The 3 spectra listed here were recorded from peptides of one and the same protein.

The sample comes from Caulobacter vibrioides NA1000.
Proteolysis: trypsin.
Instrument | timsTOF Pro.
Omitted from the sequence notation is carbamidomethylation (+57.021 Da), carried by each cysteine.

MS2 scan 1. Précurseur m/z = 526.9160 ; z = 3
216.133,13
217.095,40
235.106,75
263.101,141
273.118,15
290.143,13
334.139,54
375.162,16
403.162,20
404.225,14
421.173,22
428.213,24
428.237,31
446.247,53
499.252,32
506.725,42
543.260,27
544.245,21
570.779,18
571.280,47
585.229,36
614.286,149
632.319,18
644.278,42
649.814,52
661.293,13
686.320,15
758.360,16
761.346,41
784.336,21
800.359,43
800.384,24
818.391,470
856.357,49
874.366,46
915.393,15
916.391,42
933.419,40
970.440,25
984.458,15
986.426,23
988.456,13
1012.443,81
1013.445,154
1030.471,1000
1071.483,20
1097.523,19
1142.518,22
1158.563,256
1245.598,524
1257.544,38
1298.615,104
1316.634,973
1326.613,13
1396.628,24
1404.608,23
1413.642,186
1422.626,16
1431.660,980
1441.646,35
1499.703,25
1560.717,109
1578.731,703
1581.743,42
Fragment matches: 216.13 [int SK], 235.11 [a2], 263.10 [b2], 273.12 [y2-NH3], 290.14 [y2], 334.14 [b3], 403.16 [b4-H2O], 421.17 [b4], 428.21 [int SKPD], 428.24 [y3-H2O], 446.25 [y3], 543.26 [y4-H2O], 544.25 [y4-NH3], 570.78 [y9-H2O²⁺], 585.23 [int PDWAD], 649.81 [y11-H2O²⁺], 761.35 [b7], 800.38 [y6-H2O], 818.39 [y6], 916.39 [y7-NH3], 933.42 [y7], 1013.45 [y8-NH3], 1030.47 [y8], 1158.56 [y9], 1245.60 [y10], 1298.62 [y11-H2O], 1316.63 [y11], 1404.61 [b12], 1413.64 [y12-H2O], 1431.66 [y12], 1578.73 [parent]
Suggested sequence: FDASKPDWADRDR
Confidence in the match: near certain

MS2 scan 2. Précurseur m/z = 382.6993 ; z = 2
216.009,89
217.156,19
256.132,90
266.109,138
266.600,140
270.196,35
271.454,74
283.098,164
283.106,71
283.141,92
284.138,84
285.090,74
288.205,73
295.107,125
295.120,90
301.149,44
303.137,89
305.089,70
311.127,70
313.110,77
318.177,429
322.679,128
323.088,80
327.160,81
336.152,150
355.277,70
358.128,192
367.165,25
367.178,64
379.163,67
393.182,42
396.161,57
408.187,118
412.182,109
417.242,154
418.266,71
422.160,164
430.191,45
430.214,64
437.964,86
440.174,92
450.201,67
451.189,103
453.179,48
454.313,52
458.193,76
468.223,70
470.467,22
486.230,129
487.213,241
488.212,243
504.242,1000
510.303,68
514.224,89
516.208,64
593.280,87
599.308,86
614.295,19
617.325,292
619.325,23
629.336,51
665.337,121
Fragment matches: 301.15 [y3-NH3], 318.18 [b3], 430.19 [y4-NH3], 486.23 [y5-H2O], 487.21 [y5-NH3], 504.24 [y5], 599.31 [y6-H2O], 617.33 [y6]
Suggested sequence: FIGENGK
Confidence in the match: near certain

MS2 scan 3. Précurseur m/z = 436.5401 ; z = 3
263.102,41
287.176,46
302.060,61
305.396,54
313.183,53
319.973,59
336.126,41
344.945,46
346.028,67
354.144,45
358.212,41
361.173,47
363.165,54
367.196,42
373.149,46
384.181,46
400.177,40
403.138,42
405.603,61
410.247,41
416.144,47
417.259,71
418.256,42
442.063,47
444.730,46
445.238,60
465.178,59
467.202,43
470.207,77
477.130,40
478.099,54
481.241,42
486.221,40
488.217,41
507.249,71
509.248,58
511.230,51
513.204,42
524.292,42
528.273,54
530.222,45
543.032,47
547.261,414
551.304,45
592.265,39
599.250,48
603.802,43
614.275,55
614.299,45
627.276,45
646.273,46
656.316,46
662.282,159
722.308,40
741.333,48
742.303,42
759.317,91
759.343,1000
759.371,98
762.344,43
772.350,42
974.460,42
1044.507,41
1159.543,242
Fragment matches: 263.10 [b2], 373.15 [int DWA], 547.26 [y4], 662.28 [y5], 741.33 [y6-H2O], 742.30 [y6-NH3], 759.34 [y6], 974.46 [y8]
Suggested sequence: FDASKPDWADR
Confidence in the match: near certain

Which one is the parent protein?
Transketolase (CCNA_03735, A0A0H3CFS6).

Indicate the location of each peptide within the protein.
FDASKPDWADR (48-58), FDASKPDWADRDR (48-60), FIGENGK (614-620).

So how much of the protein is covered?
That is 20 of 653 residues, so 3%.